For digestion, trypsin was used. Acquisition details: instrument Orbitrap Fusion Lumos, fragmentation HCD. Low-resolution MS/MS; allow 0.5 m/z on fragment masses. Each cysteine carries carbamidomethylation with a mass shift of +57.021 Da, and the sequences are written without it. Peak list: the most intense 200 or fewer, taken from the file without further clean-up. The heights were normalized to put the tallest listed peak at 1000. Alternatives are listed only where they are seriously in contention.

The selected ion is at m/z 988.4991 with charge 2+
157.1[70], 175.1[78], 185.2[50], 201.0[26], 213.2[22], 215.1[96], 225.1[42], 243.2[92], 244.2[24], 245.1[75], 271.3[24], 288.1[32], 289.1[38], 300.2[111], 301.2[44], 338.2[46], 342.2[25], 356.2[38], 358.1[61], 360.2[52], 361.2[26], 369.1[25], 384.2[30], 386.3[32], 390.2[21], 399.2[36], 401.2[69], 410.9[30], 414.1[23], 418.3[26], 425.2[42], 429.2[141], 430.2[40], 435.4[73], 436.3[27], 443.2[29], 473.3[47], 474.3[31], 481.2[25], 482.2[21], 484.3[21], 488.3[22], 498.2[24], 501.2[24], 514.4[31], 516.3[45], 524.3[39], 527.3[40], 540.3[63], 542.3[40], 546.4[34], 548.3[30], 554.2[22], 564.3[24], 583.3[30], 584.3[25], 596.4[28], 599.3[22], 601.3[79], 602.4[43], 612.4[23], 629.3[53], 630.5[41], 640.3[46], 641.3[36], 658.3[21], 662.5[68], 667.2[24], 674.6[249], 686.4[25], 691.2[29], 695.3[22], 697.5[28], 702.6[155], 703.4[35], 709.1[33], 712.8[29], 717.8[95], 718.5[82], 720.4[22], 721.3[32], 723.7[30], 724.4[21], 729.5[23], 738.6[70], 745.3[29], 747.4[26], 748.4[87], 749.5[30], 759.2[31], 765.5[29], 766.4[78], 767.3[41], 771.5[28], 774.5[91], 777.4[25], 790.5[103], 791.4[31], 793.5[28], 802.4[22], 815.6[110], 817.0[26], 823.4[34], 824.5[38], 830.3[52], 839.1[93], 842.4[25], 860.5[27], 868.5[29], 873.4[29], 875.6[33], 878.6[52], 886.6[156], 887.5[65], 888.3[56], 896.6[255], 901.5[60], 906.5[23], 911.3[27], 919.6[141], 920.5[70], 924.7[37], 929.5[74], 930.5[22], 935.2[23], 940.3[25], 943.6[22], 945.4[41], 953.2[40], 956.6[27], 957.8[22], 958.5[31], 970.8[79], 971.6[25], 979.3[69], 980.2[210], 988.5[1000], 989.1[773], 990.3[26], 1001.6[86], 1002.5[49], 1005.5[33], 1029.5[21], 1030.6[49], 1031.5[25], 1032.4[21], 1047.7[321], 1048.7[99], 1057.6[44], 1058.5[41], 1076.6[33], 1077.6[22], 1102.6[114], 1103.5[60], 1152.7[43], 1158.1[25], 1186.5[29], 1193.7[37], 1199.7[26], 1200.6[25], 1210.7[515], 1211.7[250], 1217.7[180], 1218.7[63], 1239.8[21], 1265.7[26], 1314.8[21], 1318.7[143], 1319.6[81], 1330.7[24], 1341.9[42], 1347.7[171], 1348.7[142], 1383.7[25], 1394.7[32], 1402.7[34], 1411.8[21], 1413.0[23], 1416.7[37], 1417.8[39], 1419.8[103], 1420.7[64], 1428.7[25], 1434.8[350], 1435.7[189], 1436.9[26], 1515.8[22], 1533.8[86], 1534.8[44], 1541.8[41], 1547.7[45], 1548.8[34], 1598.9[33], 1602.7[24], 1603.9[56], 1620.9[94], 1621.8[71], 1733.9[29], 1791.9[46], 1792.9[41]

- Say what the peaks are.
  175.1 is y1 | 360.2 is y3 | 473.3 is y4 | 601.3 is y5 | 702.6 is y6 | 815.6 is y7 | 886.6 is y8 | 1001.6 is y9 | 1102.6 is y10 | 1217.7 is y11 | 1318.7 is y12 | 1419.8 is y13 | 1533.8 is y14 | 1620.9 is y15 | 1733.9 is y16 | 243.2 is b2 | 356.2 is b3 | 658.3 is b6 | 1199.7 is y11-H2O | 1402.7 is y13-NH3 | 1515.8 is y14-H2O | 338.2 is b3-H2O | 425.2 is b4-H2O | 540.3 is b5-NH3 | 640.3 is b6-H2O | 958.5 is b9-NH3 | 1598.9 is b15-H2O | 703.4 is y6+i | 887.5 is y8+i | 1002.5 is y9+i | 1103.5 is y10+i | 1218.7 is y11+i | 1319.6 is y12+i | 1420.7 is y13+i | 1534.8 is y14+i | 1621.8 is y15+i

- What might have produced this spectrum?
  EILSNTTDTDALTQLANR
Certainty: almost certain, 99%

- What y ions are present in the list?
  y1, y3, y4, y5, y6, y7, y8, y9, y10, y11, y12, y13, y14, y15 and y16.

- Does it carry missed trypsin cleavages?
  There are none.